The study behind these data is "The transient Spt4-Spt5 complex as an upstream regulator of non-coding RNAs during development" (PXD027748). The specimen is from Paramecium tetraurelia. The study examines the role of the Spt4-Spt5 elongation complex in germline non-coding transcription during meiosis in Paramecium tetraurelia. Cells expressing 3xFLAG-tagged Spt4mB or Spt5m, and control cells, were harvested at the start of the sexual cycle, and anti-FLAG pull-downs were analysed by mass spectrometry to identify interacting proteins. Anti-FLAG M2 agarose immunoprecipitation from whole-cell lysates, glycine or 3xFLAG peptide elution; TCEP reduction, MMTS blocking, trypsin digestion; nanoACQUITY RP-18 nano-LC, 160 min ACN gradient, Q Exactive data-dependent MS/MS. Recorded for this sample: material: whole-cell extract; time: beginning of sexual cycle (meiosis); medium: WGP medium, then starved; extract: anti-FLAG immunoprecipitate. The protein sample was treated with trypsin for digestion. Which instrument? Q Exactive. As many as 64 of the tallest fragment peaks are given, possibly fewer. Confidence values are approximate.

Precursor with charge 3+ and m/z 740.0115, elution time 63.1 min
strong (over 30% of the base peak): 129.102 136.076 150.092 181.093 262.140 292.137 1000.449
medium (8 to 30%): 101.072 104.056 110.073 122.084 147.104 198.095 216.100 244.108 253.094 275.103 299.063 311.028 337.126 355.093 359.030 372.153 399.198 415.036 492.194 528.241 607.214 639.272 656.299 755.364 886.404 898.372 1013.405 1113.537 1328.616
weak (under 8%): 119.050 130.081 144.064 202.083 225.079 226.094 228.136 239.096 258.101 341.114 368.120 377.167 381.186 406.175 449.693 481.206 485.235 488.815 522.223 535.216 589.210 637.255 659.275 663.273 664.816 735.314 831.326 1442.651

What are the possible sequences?
YQNEQLNSQLNMVQEHDK
Posterior probability: 0.99

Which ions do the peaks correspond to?
262.140,y2
399.198,y3
528.241,y4
656.299,y5
755.364,y6
886.404,y7
1000.449,y8
1113.537,y9
1328.616,y11
664.816,y11^2
1442.651,y12
406.175,b3
535.216,b4
663.273,b5
129.102,y1-18
381.186,y3-18
639.272,y5-17
275.103,b2-17
372.153,int(QNE)
485.235,int(NEQL)
101.072,imm(Q)
110.073,imm(H)
136.076,imm(Y)